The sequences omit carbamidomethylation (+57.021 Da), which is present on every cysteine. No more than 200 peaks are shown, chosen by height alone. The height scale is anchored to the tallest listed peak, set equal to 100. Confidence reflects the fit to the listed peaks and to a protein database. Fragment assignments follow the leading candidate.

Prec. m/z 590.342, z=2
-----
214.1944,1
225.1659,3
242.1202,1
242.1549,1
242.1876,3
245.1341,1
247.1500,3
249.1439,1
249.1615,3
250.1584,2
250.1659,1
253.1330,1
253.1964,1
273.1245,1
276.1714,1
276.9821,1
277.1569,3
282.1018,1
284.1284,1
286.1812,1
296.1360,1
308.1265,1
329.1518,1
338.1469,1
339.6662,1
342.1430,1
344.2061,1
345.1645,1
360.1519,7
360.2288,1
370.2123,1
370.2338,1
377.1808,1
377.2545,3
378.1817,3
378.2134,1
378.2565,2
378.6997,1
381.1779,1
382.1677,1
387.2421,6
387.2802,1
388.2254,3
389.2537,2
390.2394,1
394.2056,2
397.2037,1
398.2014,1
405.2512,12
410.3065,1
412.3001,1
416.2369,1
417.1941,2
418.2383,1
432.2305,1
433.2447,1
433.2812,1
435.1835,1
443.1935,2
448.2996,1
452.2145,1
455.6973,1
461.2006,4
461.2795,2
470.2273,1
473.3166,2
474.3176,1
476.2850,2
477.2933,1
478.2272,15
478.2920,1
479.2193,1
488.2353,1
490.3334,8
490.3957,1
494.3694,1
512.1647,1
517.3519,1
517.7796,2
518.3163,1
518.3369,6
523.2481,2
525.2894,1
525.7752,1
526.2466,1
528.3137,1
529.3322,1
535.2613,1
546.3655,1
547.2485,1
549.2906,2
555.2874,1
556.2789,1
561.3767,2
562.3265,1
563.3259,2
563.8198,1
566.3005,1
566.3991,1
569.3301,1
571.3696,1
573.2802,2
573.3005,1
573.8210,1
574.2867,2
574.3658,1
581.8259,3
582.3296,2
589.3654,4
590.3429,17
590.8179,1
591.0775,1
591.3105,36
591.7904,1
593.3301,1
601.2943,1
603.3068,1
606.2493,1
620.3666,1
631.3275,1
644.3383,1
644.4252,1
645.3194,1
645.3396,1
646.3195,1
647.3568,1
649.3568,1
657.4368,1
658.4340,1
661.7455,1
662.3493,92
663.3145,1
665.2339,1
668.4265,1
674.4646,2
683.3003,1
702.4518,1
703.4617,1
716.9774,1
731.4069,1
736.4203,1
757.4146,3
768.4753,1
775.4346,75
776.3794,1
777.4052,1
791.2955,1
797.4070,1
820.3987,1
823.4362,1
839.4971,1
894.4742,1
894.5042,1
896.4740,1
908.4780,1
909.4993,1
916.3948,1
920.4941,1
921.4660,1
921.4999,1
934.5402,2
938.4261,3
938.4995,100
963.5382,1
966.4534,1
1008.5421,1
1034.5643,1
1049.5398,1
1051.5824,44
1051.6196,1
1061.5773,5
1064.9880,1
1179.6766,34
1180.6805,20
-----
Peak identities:
377.1808: y3
478.2272: y4
662.3493: y6
775.4346: y7
938.4995: y8
1051.5824: y9
242.1876: b2
405.2512: b3
518.3369: b4
702.4518: b6
360.1519: y3-NH3
461.2006: y4-NH3
573.3005: y5-H2O
644.3383: y6-H2O
645.3194: y6-NH3
920.4941: y8-H2O
921.4660: y8-NH3
1034.5643: y9-NH3
517.7796: y9-NH3 2+
387.2421: b3-H2O
214.1944: a2
377.2545: a3
674.4646: a6
581.8259: precursor-NH3 2+
590.3429: precursor 2+
1179.6766: precursor
249.1615: LY-CO internal
277.1569: LY internal
390.2394: LYI internal
461.2795: LYIA internal
250.1659: LY-CO internal isotope
378.2565: a3 isotope
582.3296: precursor-NH3 2+ isotope
921.4999: y8-H2O isotope
1180.6805: precursor isotope
Peptide matches: {"KLYIAITSDR": "very strong, 99%"}
Formula: C53H90N14O16; Calculated monoisotopic mass: 1178.6659 Da; Bonds covered: 6 of 9; Neutral mass: 1178.669 Da

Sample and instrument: enzyme=trypsin. For these measurements the instrument was timsTOF Pro.